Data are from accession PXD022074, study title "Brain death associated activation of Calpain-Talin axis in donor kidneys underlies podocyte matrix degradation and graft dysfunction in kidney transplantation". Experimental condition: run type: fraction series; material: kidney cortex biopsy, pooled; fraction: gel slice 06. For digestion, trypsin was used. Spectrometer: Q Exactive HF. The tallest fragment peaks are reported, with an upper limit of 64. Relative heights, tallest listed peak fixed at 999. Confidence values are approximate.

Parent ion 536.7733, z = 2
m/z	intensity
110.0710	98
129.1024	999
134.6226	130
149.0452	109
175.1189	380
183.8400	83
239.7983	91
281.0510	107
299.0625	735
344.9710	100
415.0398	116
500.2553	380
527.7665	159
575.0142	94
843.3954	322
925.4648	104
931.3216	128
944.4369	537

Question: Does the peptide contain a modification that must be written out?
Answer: The answer is no.

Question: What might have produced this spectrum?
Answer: {"KTEVDTSHR": "99%"}

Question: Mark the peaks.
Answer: 944.4369 = y8; 175.1189 = y1; 500.2553 = y4; 843.3954 = y7; 527.7665 = prec-H2O 2+; 110.0710 = immonium H

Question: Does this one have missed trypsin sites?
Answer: 1, namely after K1.

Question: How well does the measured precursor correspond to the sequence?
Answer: The deviation from the calculated m/z of 536.7727 is +1.1 ppm.

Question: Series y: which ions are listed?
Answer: y1, y4, y7 and y8.

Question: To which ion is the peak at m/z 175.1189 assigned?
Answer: Ion: y1. m/z: 175.1189. Corresponds to the last residue (R), charge 1+.